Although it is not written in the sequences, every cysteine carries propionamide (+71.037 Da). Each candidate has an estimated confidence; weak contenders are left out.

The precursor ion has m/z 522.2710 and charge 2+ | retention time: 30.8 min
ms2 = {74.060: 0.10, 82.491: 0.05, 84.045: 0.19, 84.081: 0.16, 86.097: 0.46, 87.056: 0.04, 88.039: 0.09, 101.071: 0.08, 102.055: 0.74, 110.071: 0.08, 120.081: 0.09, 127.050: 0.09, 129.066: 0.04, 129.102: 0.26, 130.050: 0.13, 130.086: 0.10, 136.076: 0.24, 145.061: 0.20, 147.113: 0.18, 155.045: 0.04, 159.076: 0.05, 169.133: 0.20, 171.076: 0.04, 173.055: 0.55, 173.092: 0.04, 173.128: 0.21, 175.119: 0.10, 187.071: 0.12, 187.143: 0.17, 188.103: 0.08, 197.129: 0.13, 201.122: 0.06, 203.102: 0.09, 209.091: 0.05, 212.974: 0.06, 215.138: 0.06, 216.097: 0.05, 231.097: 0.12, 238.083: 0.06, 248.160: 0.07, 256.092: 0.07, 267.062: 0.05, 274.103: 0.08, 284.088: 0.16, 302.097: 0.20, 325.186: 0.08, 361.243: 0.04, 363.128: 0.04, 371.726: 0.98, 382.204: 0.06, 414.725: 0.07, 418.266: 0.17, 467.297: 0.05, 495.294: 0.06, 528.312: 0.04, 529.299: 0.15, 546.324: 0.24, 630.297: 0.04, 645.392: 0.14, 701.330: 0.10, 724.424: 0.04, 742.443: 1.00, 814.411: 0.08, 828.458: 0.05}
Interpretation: DGEPVQGLTK
Reliability: confident, 99%
Lower-ranked matches: none found
Monoisotopic mass: 1042.5295 Da; Bonds covered: 8 of 9; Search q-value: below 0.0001; Protein's organism: Bos taurus; Precursor neutral mass: 1042.527 Da
Fragment matches:
742.443  y7
371.726  y7++
102.055  immonium E
173.055  b2
86.097  immonium L/I
129.102  y1-H2O
546.324  y5
302.097  b3
145.061  a2
169.133  internal-PV-CO
84.045  immonium E-H2O
147.113  y1
418.266  y4
187.143  internal-LT-CO
84.081  immonium K-NH3
284.088  b3-H2O
529.299  y5-NH3
645.392  y6
197.129  internal-PV
187.071  internal-GE
74.060  immonium T
130.086  y1-NH3
88.039  a1
101.071  immonium Q
274.103  a3
325.186  internal-PVQ
248.160  y2
215.138  internal-LT
495.294  internal-PVQGL
159.076  internal-GE-CO
528.312  y5-H2O
361.243  y3
155.045  b2-H2O

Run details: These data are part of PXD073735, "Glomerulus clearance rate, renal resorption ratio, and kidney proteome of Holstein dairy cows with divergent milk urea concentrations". Biological source: Bos taurus. Experimental condition: strain: German Holstein; material: kidney cortex and medulla; medium: total mixed ration, 15% crude protein. Proteolysis was carried out with trypsin. Analysis was carried out on Q Exactive HF.